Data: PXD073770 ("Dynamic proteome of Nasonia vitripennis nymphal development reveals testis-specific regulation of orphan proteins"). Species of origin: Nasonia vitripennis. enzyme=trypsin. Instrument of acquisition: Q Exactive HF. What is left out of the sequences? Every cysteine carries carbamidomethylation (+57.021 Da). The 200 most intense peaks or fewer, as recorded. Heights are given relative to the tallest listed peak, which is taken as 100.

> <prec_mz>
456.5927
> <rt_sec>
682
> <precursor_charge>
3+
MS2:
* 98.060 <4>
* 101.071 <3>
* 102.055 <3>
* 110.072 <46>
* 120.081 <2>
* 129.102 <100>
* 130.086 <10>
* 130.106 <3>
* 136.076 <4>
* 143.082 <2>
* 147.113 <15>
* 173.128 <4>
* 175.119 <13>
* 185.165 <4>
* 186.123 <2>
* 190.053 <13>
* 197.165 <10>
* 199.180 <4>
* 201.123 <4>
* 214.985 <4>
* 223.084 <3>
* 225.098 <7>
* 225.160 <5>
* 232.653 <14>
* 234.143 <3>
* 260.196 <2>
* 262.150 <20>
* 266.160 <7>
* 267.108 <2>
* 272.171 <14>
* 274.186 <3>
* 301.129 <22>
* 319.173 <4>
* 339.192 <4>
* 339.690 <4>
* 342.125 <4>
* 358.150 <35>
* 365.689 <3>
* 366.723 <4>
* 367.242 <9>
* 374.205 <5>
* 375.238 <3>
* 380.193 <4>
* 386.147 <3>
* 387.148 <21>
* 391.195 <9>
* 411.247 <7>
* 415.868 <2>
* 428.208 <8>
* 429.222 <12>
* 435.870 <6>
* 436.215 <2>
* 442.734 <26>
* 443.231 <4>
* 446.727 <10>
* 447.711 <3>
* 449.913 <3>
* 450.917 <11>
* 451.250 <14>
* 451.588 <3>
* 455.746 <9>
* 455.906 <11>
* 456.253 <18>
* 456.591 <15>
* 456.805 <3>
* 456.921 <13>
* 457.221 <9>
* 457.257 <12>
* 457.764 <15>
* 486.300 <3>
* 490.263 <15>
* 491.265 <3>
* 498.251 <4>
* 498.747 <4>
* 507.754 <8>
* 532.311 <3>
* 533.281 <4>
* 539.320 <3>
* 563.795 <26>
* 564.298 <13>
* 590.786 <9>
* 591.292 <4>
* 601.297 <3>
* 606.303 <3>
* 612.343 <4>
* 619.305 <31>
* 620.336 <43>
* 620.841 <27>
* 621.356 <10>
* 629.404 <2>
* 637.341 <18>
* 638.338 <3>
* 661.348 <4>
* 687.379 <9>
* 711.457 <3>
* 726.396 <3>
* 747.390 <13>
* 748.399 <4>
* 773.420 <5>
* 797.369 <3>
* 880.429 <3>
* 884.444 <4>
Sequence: KLLEHKEVESR
Conf.: 0.99
Modifications: none
Monoisotopic mass: 1366.7569 Da
Error: -0.4 ppm
Bonds covered: 9 of 10
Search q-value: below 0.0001
Protein match: AAA+ ATPase domain-containing protein (100117671, A0A7M7IML9)
Location: 19-29
Species: Nasonia vitripennis
Neutral mass: 1366.756 Da
Residues the ladder does not order: L3-E4
Annotation: 175.119 -> y1 | 262.150 -> y2 | 391.195 -> y3 | 490.263 -> y4 | 619.305 -> y5 | 747.390 -> y6 | 374.205 -> y6²⁺ | 884.444 -> y7 | 442.734 -> y7²⁺ | 563.795 -> y9²⁺ | 620.336 -> y10²⁺ | 375.238 -> b6²⁺ | 601.297 -> y5-H2O | 365.689 -> y6-NH3²⁺ | 498.251 -> y8-H2O²⁺ | 498.747 -> y8-NH3²⁺ | 225.160 -> b2-NH3 | 234.143 -> b4-NH3²⁺ | 366.723 -> b6-NH3²⁺ | 450.917 -> precursor-NH3³⁺ | 456.591 -> precursor³⁺ | 380.193 -> int LEH | 102.055 -> imm. E | 110.072 -> imm. H | 443.231 -> y7²⁺ M+1 | 451.250 -> precursor-NH3³⁺ M+1 | 451.588 -> precursor-NH3³⁺ M+2 | 491.265 -> y4 M+1 | 564.298 -> y9²⁺ M+1 | 620.841 -> y10²⁺ M+1 | 748.399 -> y6 M+1